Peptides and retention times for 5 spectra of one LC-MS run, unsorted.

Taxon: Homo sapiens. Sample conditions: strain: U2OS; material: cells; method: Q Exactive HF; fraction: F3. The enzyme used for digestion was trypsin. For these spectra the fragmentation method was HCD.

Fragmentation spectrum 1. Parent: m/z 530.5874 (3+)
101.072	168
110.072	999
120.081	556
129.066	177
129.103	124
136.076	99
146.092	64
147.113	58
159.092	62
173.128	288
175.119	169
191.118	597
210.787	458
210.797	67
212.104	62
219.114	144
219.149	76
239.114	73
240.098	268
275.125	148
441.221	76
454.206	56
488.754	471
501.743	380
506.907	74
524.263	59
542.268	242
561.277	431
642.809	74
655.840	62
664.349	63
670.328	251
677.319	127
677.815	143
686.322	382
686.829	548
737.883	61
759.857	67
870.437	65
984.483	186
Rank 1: AFSYHNSLQTHER 0.99
Fragment assignments: y1 at 175.119, y3 at 441.221, y4 at 542.268, y5 at 670.328, y7 at 870.437, y8 at 984.483, y9++ at 561.277, y10++ at 642.809, y11++ at 686.322, y12++ at 759.857, y12+++ at 506.907, b2 at 219.114, y4-H2O at 524.263, y11-H2O++ at 677.319, y11-NH3++ at 677.815, a2 at 191.118, int(TH) at 239.114, immonium Q at 101.072, immonium H at 110.072, immonium F at 120.081, immonium Y at 136.076, y11++ M+1 at 686.829
Recorded at 21.2 min

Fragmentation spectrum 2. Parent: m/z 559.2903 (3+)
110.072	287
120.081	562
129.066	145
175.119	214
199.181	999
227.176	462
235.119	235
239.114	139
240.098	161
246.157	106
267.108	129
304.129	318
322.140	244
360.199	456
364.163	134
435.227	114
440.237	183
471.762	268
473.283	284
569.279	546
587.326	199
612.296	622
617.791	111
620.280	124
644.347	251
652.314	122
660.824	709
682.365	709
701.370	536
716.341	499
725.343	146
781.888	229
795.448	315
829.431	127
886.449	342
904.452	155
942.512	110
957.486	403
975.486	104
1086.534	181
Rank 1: LLEPHEAGGAGGNINAR 0.99
Fragment assignments: y1 at 175.119, y2 at 246.157, y3 at 360.199, y4 at 473.283, y5 at 587.326, y6 at 644.347, y7 at 701.370, y9 at 829.431, y10 at 886.449, y11 at 957.486, y12 at 1086.534, y13++ at 612.296, y14++ at 660.824, y15++ at 725.343, y16++ at 781.888, b2 at 227.176, b9 at 904.452, b10 at 975.486, y14-NH3++ at 652.314, y15-H2O++ at 716.341, a2 at 199.181, int(AG) at 129.066, int(PH) at 235.119, int(HE-CO) at 239.114, int(HE) at 267.108, int(EPH) at 364.163, immonium H at 110.072
Recorded at 24.5 min

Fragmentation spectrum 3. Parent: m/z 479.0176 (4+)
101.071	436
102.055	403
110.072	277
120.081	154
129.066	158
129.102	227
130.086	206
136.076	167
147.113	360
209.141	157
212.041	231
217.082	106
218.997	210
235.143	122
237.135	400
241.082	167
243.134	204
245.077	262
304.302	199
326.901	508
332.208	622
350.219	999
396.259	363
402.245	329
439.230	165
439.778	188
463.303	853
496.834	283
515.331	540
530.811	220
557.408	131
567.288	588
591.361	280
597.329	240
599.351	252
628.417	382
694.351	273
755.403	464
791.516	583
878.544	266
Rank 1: HVLIQEDEASPHILAIK 0.99
Fragment assignments: y1 at 147.113, y5 at 557.408, y7 at 791.516, y7++ at 396.259, y8 at 878.544, y8++ at 439.778, y11++ at 597.329, b2 at 237.135, b3 at 350.219, b4 at 463.303, b5 at 591.361, y1-H2O at 129.102, y1-NH3 at 130.086, y10-H2O++ at 530.811, b3-H2O at 332.208, a2 at 209.141, int(ED-CO) at 217.082, int(ED) at 245.077, immonium Q at 101.071, immonium E at 102.055, immonium H at 110.072
Recorded at 44.9 min

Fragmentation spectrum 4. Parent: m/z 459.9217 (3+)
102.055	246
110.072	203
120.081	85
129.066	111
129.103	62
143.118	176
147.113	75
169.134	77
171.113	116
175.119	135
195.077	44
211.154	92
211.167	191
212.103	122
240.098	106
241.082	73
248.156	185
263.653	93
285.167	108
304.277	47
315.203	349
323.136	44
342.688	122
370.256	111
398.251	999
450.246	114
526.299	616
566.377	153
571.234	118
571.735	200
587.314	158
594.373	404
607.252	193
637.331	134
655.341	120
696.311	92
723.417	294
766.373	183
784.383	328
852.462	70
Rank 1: RQLPVEEPNPAK 0.99
Fragment assignments: y1 at 147.113, y3 at 315.203, y5 at 526.299, y5++ at 263.653, y6 at 655.341, y7 at 784.383, b2 at 285.167, b3 at 398.251, b4++ at 248.156, b5 at 594.373, b6 at 723.417, b7 at 852.462, y1-H2O at 129.103, y6-H2O at 637.331, y7-H2O at 766.373, a3 at 370.256, a5 at 566.377, int(PN) at 212.103, immonium E at 102.055
Recorded at 23.0 min

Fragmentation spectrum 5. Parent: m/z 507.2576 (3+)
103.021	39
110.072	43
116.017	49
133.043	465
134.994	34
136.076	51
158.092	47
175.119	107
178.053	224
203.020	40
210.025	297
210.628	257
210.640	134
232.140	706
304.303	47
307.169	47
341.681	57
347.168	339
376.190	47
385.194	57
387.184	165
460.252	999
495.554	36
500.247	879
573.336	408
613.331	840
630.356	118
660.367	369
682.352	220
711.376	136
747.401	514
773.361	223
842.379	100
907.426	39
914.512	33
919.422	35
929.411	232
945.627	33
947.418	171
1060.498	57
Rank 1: RLDDLC(+57.02)SSIIDGR 0.99
Fragment assignments: y1 at 175.119, y2 at 232.140, y3 at 347.168, y4 at 460.252, y5 at 573.336, y6 at 660.367, y7 at 747.401, y8 at 907.426, b4 at 500.247, b5 at 613.331, b5++ at 307.169, b6 at 773.361, b6++ at 387.184, b8 at 947.418, y1-NH3 at 158.092, b7-H2O at 842.379, b8-H2O at 929.411, immonium C(cam) at 133.043
Recorded at 44.6 min